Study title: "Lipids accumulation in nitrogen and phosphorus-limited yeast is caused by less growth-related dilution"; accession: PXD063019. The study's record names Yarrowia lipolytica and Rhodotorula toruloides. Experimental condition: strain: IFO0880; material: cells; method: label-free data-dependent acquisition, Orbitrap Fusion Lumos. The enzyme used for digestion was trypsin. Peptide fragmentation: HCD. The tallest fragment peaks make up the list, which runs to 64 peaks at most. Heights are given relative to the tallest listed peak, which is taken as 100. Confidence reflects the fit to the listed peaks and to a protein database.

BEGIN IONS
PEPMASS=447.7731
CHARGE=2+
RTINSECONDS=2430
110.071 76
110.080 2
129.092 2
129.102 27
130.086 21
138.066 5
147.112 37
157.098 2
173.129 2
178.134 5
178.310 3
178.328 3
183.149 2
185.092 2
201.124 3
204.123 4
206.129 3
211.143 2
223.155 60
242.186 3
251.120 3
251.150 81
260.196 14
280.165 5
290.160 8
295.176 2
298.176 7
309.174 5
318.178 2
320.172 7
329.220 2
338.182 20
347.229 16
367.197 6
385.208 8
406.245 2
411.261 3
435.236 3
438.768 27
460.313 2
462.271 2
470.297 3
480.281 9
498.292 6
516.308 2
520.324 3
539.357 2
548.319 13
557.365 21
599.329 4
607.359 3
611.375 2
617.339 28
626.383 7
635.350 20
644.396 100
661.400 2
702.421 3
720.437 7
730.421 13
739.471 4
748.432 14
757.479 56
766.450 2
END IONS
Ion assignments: 147.112 y1 +K | 260.196 y2 +L | 347.229 y3 +S | 460.313 y4 +L | 557.365 y5 +P | 644.396 y6 +S | 757.479 y7 +L | 251.150 b2 +HL | 338.182 b3 +S | 435.236 b4 +P | 548.319 b5 +L | 635.350 b6 +S | 318.178 b6^2 | 748.432 b7 +L | 129.102 y1-18 | 130.086 y1-17 | 242.186 y2-18 | 329.220 y3-18 | 539.357 y5-18 | 626.383 y6-18 | 739.471 y7-18 | 320.172 b3-18 | 617.339 b6-18 | 309.174 b6-18^2 | 730.421 b7-18 | 223.155 a2 | 520.324 a5 | 607.359 a6 | 720.437 a7 | 438.768 parent-18^2 | 157.098 int. SP-28 | 173.129 int. LS-28 | 183.149 int. PL-28 | 185.092 int. SP | 201.124 int. LS | 211.143 int. PL | 280.165 int. LSP-18 | 298.176 int. LSP | 385.208 int. SPLS | 411.261 int. LSPL | 110.071 imm. H
Best candidate: HLSPLSLK
ID confidence: 99%
Modifications: none
Formula: C41H71N11O11
Monoisotopic mass: 893.5335 Da
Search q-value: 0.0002
Stretches of unproven order: none